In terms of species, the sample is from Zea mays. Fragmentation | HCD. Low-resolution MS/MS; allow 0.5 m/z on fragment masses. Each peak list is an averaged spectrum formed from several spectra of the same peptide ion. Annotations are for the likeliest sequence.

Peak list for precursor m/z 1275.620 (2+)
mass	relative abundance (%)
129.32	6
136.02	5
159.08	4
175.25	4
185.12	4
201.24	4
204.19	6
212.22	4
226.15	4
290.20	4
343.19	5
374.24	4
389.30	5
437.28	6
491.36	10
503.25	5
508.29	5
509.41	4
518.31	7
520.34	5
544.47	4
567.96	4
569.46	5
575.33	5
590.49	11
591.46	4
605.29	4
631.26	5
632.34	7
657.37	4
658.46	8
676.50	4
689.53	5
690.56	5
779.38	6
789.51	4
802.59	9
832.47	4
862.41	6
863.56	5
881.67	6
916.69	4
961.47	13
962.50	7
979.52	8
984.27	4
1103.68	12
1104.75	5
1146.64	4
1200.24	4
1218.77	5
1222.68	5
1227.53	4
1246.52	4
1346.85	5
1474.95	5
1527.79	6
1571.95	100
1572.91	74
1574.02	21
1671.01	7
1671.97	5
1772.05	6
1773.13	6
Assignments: [(1571.95, "y16"), (1572.91, "y16 isotope"), (961.47, "b9-H2O"), (1103.68, "y11"), (590.49, "y6"), (491.36, "y5"), (802.59, "y8"), (979.52, "b9"), (632.34, "b6"), (1671.01, "y17"), (1773.13, "y18 isotope"), (862.41, "b8-H2O"), (779.38, "b7"), (1772.05, "y18"), (689.53, "y7"), (1671.97, "y17 isotope"), (503.25, "b5"), (1474.95, "y15"), (343.19, "b4"), (1346.85, "y13"), (175.25, "y1"), (591.46, "y6 isotope"), (212.22, "b3")]
Candidate: GGPMC(cam)EFTVPGAQDTTVLVVGATSR
Estimated confidence: confident
Molecular formula: C108H176N30O37S2
Monoisotopic mass: 2549.2254 Da
Share of listed intensity explained: 60%
Order taken from the database: G1-P3, G11-A12, Q13-D14, T15-V17, G21-S24